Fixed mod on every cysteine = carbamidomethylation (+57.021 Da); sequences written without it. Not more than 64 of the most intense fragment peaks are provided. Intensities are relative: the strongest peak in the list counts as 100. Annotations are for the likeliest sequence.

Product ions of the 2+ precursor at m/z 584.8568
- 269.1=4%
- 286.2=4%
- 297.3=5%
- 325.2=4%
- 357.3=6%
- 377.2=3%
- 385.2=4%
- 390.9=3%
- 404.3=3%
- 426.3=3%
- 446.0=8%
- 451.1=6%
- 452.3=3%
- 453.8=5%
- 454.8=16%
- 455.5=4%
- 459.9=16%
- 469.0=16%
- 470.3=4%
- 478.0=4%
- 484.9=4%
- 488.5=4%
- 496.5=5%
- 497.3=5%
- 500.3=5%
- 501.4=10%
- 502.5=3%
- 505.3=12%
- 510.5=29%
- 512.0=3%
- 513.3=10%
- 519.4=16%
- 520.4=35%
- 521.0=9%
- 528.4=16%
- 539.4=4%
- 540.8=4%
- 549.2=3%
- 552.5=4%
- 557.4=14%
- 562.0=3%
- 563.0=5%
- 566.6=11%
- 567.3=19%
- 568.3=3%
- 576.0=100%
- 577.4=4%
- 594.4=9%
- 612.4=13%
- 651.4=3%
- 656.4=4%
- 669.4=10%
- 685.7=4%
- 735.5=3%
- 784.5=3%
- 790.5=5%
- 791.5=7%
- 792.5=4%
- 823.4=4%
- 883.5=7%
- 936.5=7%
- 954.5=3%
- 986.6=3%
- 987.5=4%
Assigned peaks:
- 500.3: y5
- 557.4: y6
- 656.4: y7
- 784.5: y8
- 883.5: y9
- 520.4: y10(2+)
- 286.2: b2
- 513.3: b4
- 612.4: b5
- 669.4: b6
- 823.4: b8
- 936.5: b9
- 469.0: b9(2+)
- 519.4: b10(2+)
- 539.4: y6-18
- 269.1: b2-17
- 594.4: b5-18
- 651.4: b6-18
- 357.3: a3
- 576.0: precursor-18(2+)
Candidate: ERVKVGPGLTL (confidence 99%)
Molecular formula: C52H93N15O15; Calculated mass: 1167.6976 Da; Protein match: Napsin-A (NAPSA, O96009); Neutral mass: 1167.699 Da; Peptide ends: one end was not made by the enzyme; Residues whose order the peaks leave open: P7-G8

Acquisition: Derived from Homo sapiens. Sample details: method: Orbitrap Fusion Lumos, chymotrypsin digest, CID. The enzyme used for digestion was chymotrypsin. The spectra were recorded with CID fragmentation. Fragment m/z values are accurate only to about 0.5.